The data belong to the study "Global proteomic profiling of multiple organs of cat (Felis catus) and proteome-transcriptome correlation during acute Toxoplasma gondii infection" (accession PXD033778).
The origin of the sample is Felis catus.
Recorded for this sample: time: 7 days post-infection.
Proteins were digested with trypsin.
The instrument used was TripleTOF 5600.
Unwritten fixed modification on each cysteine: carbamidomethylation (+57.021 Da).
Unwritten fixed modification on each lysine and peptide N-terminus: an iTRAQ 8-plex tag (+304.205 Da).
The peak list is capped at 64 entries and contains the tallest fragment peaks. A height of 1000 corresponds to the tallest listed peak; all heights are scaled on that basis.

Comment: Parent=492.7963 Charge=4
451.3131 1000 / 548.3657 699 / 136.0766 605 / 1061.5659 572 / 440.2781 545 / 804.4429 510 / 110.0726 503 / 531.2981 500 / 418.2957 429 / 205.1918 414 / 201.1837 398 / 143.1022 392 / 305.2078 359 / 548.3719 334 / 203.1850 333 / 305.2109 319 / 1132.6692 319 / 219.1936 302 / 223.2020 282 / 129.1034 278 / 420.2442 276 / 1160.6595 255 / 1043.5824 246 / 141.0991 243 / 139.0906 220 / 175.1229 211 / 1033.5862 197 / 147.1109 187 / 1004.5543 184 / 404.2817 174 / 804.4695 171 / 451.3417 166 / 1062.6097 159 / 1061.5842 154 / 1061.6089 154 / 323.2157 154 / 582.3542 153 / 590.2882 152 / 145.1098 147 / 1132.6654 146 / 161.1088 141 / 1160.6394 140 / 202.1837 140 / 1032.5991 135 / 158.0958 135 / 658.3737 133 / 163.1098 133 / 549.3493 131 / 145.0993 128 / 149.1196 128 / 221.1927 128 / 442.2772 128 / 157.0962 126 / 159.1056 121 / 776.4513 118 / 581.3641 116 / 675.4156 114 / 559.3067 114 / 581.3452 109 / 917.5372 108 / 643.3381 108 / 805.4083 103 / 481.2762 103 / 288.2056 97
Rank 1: RDVEISGVFIPK (0.99)
Formula: C76[13C]14H150N22[15N]2O24
Calculated mass: 1967.1665 Da
Error: -5.3 ppm
Share of listed intensity explained: 27%
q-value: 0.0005
Neutral mass: 1967.156 Da
Order taken from the database: R1-V3, F9-I10
Peak identities: cleaved tag at 305.2109; y1 at 451.3131; b7++ at 531.2981; y2 at 548.3719; b2-NH3 at 559.3067; b3-NH3 at 658.3737; b3 at 675.4156; a4 at 776.4513; b4 at 804.4429; b5 at 917.5372; b6 at 1004.5543; b7-H2O at 1043.5824; b7 at 1061.5842; a8 at 1132.6654; b8 at 1160.6595